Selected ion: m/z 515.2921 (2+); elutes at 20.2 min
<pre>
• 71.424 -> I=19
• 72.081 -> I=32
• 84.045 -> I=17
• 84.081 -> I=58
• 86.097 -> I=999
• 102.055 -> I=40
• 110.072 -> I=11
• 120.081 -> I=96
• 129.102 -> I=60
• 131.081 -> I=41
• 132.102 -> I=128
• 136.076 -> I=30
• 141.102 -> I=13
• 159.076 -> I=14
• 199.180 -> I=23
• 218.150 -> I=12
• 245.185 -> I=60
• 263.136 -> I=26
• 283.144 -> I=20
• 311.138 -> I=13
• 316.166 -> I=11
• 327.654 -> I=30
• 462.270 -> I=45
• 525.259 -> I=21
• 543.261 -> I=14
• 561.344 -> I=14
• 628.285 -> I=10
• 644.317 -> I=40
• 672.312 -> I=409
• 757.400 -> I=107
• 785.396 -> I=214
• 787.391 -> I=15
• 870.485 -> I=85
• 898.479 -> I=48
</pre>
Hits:
  RMGPTELLI - 98%
Molecular formula: C45H80N12O13S
Bond coverage: 3 of 8
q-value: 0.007
Observed mass: 1028.570 Da
Matched peaks:
m/z 86.097: imm. L/I
m/z 672.312: b6
m/z 785.396: b7
m/z 132.102: y1
m/z 757.400: a7
m/z 870.485: a8
m/z 245.185: y2
m/z 898.479: b8
m/z 102.055: imm. E
m/z 644.317: a6
m/z 327.654: b6-18(2+)
m/z 263.136: b5-18(2+)
m/z 525.259: b5-18
m/z 84.045: imm. E-18

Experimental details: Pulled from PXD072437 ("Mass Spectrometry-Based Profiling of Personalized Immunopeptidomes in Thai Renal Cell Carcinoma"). Sample: Homo sapiens. Sample details: material: kidney tumour tissue; clinical group: renal cell carcinoma; extract: HLA class I immunopeptides (W6/32 immunoprecipitation); fraction: 7. No protease step here; the peptides were measured undigested. Instrument of acquisition: Q Exactive HF.